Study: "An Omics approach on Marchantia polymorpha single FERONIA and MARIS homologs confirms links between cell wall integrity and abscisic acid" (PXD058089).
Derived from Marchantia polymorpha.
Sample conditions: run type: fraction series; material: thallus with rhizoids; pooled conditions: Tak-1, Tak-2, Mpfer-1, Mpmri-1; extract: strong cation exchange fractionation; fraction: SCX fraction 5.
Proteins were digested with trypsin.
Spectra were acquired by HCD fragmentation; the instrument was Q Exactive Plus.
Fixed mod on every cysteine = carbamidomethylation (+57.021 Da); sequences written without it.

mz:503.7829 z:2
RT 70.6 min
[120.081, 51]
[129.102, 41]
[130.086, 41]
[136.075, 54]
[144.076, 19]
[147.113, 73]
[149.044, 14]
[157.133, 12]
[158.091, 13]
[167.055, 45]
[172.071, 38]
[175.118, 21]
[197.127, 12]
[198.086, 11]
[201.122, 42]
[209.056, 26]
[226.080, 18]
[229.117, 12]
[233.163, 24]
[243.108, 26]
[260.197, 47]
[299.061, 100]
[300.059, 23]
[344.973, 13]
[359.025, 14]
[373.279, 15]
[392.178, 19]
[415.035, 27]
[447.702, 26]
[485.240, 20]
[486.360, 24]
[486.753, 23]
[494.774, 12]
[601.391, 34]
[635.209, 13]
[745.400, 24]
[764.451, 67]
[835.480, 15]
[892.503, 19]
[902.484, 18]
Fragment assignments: y1 +K = 147.113; y2 +I = 260.197; y3 +L = 373.279; y4 +L = 486.360; y5 +D = 601.391; y6 +Y = 764.451; y7 +A = 835.480; y8 +G = 892.503; b2 +NG = 172.071; b3 +A = 243.108; y1-H2O = 129.102; y1-NH3 = 130.086; b3-NH3 = 226.080; a2 = 144.076; precursor-H2O++ = 494.774; internal DL-CO = 201.122; internal DL = 229.117; internal YDL = 392.178; Imm-Y = 136.075
Top candidate: NGAYDLLIK [very high]
Molecular formula: C46H75N11O14 | Mass error: +1.7 ppm | Share of listed intensity explained: 54% | Measured neutral mass: 1005.551 Da | Order taken from the database: none